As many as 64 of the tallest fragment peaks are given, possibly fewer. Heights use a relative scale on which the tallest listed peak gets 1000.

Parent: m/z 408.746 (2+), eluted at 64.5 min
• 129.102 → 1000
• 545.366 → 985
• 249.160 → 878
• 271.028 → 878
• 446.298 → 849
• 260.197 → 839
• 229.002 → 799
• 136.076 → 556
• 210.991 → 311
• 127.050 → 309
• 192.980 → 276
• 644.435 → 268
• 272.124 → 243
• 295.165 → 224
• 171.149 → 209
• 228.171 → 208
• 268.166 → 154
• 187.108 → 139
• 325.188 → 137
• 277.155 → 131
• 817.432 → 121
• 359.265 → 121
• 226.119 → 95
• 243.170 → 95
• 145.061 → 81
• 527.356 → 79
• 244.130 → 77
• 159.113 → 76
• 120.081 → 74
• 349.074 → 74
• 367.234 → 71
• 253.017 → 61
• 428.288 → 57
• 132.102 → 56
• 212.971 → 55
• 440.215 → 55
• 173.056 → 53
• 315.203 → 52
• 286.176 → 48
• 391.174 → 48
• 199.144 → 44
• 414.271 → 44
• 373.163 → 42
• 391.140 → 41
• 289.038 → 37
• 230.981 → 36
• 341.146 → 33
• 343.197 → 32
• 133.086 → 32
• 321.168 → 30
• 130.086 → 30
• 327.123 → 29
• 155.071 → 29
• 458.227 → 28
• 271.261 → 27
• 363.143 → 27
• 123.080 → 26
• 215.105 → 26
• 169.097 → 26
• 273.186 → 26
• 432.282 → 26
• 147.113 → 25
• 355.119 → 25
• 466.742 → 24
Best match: GDVVSVKL - 99%
Modifications: none
Elemental formula: C36H65N9O12
Explained intensity: 37%
Backbone bonds with an ion: 6 of 7
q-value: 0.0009
From protein: TSC22 domain family protein 3 (TSC22D3, Q99576)
Location: 31-38
Taxon: Homo sapiens
Measured neutral mass: 815.477 Da
Fragment ions:
mz,ion
132.102,y1
260.197,y2
359.265,y3
446.298,y4
545.366,y5
273.186,y5(2+)
644.435,y6
173.056,b2
272.124,b3
458.227,b5
343.197,b7(2+)
243.170,y2-NH3
428.288,y4-H2O
527.356,y5-H2O
440.215,b5-H2O
145.061,a2
244.130,a3
268.166,int(VVS-H2O)
286.176,int(VVS)
315.203,int(SVK)
414.271,int(VSVK)

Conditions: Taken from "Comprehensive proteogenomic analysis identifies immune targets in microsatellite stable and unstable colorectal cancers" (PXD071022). Sample from Homo sapiens. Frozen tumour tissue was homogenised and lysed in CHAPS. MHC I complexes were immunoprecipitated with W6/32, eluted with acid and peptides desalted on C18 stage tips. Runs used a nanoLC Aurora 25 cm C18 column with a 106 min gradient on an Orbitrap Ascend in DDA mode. Enzyme field: none; sample not digested. Measurements were performed with Orbitrap Ascend as the instrument.